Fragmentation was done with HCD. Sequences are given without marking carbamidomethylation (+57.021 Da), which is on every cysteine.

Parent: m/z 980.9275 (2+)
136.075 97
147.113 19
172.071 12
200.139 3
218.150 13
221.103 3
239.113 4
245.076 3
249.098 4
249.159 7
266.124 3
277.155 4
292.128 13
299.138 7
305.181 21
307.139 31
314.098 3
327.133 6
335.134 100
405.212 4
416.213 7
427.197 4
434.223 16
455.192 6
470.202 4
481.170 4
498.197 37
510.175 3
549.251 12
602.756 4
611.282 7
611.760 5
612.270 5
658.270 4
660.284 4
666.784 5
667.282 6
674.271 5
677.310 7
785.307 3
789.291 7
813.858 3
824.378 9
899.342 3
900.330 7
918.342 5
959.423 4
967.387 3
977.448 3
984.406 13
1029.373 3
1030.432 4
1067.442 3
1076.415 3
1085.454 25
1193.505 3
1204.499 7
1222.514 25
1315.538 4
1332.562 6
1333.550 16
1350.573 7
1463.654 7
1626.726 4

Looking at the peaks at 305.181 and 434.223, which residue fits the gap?
The separation is 129.042, consistent with glutamate (E) at residue mass 129.043.

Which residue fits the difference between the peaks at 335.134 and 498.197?
A residue mass of 163.063, that of tyrosine (Y), matches the observed gap of 163.063.

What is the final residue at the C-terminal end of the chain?
Lysine, i.e. K.

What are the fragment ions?
136.075,imm(Y)
147.113,y1
172.071,b2
200.139,y2-H2O
218.150,y2
221.103,int HT-H2O
239.113,int HT
245.076,int DE
249.159,int YI-CO
266.124,int QH
277.155,int YI
299.138,int YY-CO
305.181,y3
307.139,a3
327.133,int YY
335.134,b3
405.212,int YIQ
416.213,y4-H2O
434.223,y4
470.202,a4
498.197,b4
549.251,y5
602.756,y10-H2O^2
611.282,b5
611.760,y10^2
660.284,y6-NH3
666.784,y11-H2O^2
667.282,y11-NH3^2
677.310,y6
813.858,y13^2
824.378,y7
967.387,y8-NH3
977.448,b8
984.406,y8
1067.442,y9-H2O
1085.454,y9
1204.499,y10-H2O
1222.514,y10
1332.562,y11-H2O
1333.550,y11-NH3
1350.573,y11
1463.654,y12
1626.726,y13

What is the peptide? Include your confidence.
[Carbamyl]-GAYYIQHTCFQDESAK
Posterior probability: 99%
Lower-ranked matches: none

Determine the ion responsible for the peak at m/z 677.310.
m/z 677.310 corresponds to y6, i.e. the last 6 residues (QDESAK), charge 1+.